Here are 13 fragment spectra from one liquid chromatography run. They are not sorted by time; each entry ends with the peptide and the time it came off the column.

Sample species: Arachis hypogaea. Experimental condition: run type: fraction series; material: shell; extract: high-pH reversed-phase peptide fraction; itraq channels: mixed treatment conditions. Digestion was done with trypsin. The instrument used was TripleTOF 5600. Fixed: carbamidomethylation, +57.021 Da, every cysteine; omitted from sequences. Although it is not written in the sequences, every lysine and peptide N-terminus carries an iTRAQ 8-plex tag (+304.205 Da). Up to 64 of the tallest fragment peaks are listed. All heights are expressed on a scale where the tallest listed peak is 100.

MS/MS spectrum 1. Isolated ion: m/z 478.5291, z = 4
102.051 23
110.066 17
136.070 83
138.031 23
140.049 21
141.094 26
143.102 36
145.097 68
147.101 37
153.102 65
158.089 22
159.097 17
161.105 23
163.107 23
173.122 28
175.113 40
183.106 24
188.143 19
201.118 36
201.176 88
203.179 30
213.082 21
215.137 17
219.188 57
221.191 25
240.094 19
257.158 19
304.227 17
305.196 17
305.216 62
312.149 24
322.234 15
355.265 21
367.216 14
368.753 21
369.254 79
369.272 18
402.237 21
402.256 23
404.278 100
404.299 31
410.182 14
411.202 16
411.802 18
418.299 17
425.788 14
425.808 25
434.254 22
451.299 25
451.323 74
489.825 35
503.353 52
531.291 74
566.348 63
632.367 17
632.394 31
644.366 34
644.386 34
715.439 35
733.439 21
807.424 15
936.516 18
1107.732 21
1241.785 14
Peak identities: 451.323: y1, 566.348: y2, 404.278: b1, 503.353: b2, 632.394: b3, 733.439: b4, 531.291: y7-H2O 2+, 715.439: b4-H2O, 305.216: cleaved tag
Putative peptide: VVETVEVDGLDK
P(correct): 99%
Other candidates: n/a
RT: 26.8 min

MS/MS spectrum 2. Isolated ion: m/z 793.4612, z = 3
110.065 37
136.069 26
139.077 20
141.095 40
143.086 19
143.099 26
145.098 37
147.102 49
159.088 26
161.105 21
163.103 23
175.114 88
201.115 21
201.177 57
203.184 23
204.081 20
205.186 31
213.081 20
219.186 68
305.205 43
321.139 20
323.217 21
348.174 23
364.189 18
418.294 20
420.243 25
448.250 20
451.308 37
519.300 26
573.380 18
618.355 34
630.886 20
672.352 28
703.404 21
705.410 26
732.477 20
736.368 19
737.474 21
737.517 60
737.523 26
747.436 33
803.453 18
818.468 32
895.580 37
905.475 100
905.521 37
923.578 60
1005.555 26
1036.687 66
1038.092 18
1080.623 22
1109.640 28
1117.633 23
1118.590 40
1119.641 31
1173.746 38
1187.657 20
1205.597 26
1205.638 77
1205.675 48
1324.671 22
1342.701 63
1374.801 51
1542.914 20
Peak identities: 448.250: y4, 618.355: y6, 905.475: y9, 1118.590: y11, 1205.597: y12, 737.517: b1, 923.578: b2, 1036.687: b3, 1173.746: b4, 630.886: b5 2+, 1374.801: b6, 1324.671: y13-H2O, 1542.914: b8-H2O, 895.580: a2
Putative peptide: KWIHSNVSAEVASSVR
P(correct): 99%
Other candidates: n/a
RT: 16.3 min

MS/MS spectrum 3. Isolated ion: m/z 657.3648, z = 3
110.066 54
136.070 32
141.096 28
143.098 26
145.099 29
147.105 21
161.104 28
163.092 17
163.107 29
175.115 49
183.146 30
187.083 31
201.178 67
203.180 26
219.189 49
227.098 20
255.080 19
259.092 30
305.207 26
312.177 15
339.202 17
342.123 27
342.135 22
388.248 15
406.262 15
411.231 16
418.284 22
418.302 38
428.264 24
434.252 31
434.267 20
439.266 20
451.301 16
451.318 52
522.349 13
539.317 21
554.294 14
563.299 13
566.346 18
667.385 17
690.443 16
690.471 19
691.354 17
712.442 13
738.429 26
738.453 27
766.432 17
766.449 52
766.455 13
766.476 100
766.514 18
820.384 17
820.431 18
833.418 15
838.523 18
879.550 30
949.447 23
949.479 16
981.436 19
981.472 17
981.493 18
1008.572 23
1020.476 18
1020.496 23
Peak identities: 175.115: y1, 312.177: y2, 554.294: y4, 667.385: y5, 738.429: y6, 434.252: b1, 563.299: b2, 691.354: b3, 820.384: b4, 949.447: b5, 1020.476: b6, 406.262: a1
Putative peptide: EEQEEALVALIEHR
P(correct): 99%
Other candidates: n/a
RT: 37.5 min

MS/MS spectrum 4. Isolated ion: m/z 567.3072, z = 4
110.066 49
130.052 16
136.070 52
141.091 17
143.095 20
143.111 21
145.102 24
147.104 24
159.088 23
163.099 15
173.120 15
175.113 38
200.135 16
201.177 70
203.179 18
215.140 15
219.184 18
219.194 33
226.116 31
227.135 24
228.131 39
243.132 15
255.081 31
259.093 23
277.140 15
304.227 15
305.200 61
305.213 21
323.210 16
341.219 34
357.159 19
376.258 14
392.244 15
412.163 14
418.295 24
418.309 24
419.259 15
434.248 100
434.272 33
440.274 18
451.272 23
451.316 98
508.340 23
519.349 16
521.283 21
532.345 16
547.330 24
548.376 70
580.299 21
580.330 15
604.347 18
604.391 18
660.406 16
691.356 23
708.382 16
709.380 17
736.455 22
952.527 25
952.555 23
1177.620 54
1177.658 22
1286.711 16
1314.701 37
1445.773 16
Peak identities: 451.272: y3, 580.299: y4, 1177.620: y9, 434.248: b1, 547.330: b2, 952.527: b5, 1314.701: b8, 519.349: a2, 305.213: cleaved tag
Putative peptide: EILEYHPQMLQEYLR
P(correct): 99%
Other candidates: n/a
RT: 37.7 min

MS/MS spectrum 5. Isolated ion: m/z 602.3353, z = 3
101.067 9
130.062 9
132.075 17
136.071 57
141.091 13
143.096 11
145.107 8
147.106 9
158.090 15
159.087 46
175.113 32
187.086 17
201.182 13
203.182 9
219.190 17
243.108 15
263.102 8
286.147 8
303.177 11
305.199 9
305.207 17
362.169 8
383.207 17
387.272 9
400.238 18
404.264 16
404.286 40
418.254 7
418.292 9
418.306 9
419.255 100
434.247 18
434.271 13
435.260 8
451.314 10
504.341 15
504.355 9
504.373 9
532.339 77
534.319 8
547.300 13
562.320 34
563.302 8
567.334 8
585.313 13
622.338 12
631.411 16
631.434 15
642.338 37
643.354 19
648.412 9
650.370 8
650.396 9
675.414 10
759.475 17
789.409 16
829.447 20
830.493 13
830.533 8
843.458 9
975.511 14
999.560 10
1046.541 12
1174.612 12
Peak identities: 303.177: y2, 547.300: y4, 789.409: y6, 419.255: b1, 532.339: b2, 631.411: b3, 759.475: b4, 830.493: b5, 158.090: y1-NH3, 286.147: y2-NH3, 999.560: b6-NH3, 504.341: a2
Putative peptide: NLVQAWNQMLQR
P(correct): 99%
Other candidates: n/a
RT: 42.9 min

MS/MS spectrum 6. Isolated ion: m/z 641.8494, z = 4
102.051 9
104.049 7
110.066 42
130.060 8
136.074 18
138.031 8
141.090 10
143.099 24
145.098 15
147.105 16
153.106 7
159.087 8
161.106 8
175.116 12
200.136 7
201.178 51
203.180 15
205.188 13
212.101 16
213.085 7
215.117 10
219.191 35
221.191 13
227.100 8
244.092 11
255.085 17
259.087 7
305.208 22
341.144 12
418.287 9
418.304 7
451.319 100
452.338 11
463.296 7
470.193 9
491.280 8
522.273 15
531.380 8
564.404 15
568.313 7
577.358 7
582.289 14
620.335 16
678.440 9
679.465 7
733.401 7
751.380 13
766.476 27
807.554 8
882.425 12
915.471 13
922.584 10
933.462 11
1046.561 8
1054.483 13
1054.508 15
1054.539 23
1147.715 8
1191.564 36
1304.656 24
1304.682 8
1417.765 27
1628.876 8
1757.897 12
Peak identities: 451.319: y1, 564.404: y2, 678.440: y3, 620.335: b2, 751.380: b3, 882.425: b4, 1054.508: b6, 1191.564: b7, 1304.656: b8, 1757.897: b12, 463.296: a1, 470.193: int PNEE
Putative peptide: WEMMTAHLLPNEENIK
P(correct): 99%
Other candidates: n/a
RT: 39.8 min

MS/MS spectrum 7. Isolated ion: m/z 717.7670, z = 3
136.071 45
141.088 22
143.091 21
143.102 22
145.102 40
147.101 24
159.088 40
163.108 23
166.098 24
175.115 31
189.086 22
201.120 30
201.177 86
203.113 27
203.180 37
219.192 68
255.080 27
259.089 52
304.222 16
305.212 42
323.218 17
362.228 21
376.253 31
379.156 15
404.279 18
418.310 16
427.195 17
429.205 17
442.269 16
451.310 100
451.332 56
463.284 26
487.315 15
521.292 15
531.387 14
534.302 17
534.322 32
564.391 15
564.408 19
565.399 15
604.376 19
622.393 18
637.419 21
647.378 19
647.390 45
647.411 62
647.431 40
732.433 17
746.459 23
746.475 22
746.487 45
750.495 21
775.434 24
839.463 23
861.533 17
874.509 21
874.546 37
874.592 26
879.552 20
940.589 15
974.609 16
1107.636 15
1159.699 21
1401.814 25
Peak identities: 451.310: y1, 564.408: y2, 750.495: y3, 1107.636: y6, 376.253: b1, 463.284: b2, 534.322: b3, 647.411: b4, 746.475: b5, 874.546: b6, 1401.814: b11, 861.533: y4-H2O, 974.609: y5-H2O
Putative peptide: ASALVQVADIEWIK
P(correct): 99%
Other candidates: n/a
RT: 48.1 min

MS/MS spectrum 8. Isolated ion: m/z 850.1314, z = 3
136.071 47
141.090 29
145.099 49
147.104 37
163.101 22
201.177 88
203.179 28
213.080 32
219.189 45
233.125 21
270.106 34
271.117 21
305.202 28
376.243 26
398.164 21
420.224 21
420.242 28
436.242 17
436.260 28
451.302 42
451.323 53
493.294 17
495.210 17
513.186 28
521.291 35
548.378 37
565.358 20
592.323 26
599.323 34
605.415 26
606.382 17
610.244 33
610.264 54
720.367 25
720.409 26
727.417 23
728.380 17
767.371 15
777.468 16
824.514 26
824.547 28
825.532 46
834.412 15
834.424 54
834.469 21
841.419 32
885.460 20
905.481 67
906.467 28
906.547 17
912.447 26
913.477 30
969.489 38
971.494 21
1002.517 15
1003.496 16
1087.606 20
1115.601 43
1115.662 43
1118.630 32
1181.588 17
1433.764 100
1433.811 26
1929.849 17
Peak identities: 451.323: y1, 824.514: y4, 1433.764: y10, 420.242: b1, 521.291: b2, 592.323: b3, 834.424: b5, 905.481: b6, 1002.517: b7, 1115.601: b8, 906.467: y14-NH3 2+, 493.294: a2, 1087.606: a8, 610.244: int PPDGQD
Putative peptide: DTAQNAPLPPDGQDPYIK
P(correct): 99%
Other candidates: n/a
RT: 16.7 min

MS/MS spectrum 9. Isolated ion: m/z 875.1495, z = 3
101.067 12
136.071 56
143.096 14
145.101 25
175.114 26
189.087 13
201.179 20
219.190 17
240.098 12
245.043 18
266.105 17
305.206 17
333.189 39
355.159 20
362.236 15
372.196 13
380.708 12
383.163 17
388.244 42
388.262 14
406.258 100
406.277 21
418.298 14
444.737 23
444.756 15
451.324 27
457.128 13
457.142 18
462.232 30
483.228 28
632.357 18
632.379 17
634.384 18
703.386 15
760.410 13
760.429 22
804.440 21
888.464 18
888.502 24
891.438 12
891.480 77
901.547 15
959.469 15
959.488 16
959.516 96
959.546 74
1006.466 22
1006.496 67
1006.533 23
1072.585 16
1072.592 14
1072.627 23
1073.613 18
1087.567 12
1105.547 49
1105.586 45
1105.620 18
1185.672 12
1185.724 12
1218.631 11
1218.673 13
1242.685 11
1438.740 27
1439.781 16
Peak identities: 333.189: y3, 462.232: y4, 703.386: y6, 891.438: y8, 1006.466: y9, 1105.547: y10, 1218.631: y11, 1438.740: y13, 406.258: b1, 632.357: b3, 760.410: b4, 888.464: b5, 959.516: b6, 1072.592: b7, 1185.672: b8, 1242.685: b9, 355.159: int PEQ
Putative peptide: TPEQQALLGYLVDSTQIEGTR
P(correct): 99%
Other candidates: n/a
RT: 49.9 min

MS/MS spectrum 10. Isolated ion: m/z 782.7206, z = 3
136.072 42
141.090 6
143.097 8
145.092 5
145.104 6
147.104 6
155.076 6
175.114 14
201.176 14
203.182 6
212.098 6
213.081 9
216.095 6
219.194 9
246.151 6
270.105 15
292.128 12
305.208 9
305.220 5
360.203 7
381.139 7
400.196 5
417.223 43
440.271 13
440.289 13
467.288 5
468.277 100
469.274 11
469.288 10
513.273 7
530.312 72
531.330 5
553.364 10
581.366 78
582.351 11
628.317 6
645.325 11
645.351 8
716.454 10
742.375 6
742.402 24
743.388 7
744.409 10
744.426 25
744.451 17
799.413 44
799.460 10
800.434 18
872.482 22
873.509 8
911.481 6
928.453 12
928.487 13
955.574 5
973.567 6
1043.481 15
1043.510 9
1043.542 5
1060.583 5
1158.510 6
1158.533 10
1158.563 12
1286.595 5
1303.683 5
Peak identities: 360.203: y3, 417.223: y4, 530.312: y5, 645.325: y6, 742.375: y7, 799.413: y8, 928.453: y9, 1043.481: y10, 1158.510: y11, 468.277: b1, 581.366: b2, 744.426: b3, 872.482: b4, 1060.583: b6, 400.196: y4-NH3, 513.273: y5-NH3, 628.317: y6-NH3, 1043.542: b6-NH3, 440.289: a1, 553.364: a2, 292.128: int YQ
Putative peptide: YIYQTSQDDEGPDLGNAR
P(correct): 99%
Other candidates: n/a
RT: 19.2 min

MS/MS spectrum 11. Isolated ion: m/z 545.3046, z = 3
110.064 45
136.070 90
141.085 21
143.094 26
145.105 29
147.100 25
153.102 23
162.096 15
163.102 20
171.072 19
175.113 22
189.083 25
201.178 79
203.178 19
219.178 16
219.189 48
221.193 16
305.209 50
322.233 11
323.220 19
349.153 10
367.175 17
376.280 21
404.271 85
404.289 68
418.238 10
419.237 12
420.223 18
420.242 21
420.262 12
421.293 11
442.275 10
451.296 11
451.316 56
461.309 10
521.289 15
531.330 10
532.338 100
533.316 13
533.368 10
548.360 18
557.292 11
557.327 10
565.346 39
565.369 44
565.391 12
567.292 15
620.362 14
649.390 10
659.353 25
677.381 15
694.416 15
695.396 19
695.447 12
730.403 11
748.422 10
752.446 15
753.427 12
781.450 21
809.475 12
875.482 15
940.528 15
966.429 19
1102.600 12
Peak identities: 451.316: y1, 565.369: y2, 694.416: y3, 781.450: y4, 1102.600: y7, 404.289: b1, 532.338: b2, 695.396: b3, 752.446: b4, 940.528: b6, 677.381: b3-H2O, 376.280: a1, 349.153: int QYG
Putative peptide: VQYGTSENK
P(correct): 99%
Other candidates: n/a
RT: 6.1 min

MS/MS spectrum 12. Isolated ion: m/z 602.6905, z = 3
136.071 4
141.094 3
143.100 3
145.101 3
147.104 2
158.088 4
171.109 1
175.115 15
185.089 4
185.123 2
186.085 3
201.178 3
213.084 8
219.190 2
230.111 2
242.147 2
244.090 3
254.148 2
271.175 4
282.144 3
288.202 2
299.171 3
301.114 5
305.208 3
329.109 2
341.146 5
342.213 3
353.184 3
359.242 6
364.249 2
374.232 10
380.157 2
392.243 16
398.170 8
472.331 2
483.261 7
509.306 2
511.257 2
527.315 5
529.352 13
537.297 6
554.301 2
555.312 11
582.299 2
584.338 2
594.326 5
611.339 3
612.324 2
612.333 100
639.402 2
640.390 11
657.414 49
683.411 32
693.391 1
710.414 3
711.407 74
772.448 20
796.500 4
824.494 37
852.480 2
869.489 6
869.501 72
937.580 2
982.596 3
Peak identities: 288.202: y2, 359.242: y3, 472.331: y4, 529.352: y5, 657.414: y6, 772.448: y7, 869.489: y8, 982.596: y9, 392.243: b1, 555.312: b2, 612.333: b3, 711.407: b4, 824.494: b5, 937.580: b6, 271.175: y2-NH3, 342.213: y3-NH3, 640.390: y6-NH3, 852.480: y8-NH3, 537.297: b2-H2O, 594.326: b3-H2O, 693.391: b4-H2O, 364.249: a1, 527.315: a2, 584.338: a3, 683.411: a4, 341.146: int PDQ, 398.170: int PDQG, 511.257: int PDQGI
Putative peptide: SYGVLIPDQGIALR
P(correct): 99%
Other candidates: n/a
RT: 32.0 min

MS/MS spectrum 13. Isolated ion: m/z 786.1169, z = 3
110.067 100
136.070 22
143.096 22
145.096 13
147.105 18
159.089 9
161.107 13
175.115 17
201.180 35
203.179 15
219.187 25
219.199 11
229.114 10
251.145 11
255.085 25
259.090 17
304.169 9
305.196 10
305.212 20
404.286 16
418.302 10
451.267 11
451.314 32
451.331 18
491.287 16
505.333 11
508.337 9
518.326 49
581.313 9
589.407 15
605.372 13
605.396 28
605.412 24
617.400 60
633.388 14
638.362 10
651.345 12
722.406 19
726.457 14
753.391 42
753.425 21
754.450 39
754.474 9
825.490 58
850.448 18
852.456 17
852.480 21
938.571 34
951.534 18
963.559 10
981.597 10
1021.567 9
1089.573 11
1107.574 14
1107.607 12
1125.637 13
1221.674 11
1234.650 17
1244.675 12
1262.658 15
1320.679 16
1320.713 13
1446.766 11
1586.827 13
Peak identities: 451.314: y1, 508.337: y2, 605.396: y3, 491.287: b1, 638.362: b2, 753.391: b3, 852.456: b4, 951.534: b5, 1262.658: b8, 1446.766: b10, 963.559: y7-H2O, 1107.574: b7-H2O, 1586.827: b12-H2O, 1234.650: a8, 159.089: imm W, 305.212: cleaved tag
Putative peptide: WFDVVSSHLAASFPGK
P(correct): 99%
Other candidates: n/a
Further peaks fit a co-eluting peptide: VNVHALVVEELQAAEYLR, 3+, precursor 786.45. Ions: 451.267: y3, 518.326: b2, 651.345: y5, 754.450: b4, 825.490: b5, 850.448: y7, 938.571: b6, 1320.679: y11
RT: 51.1 min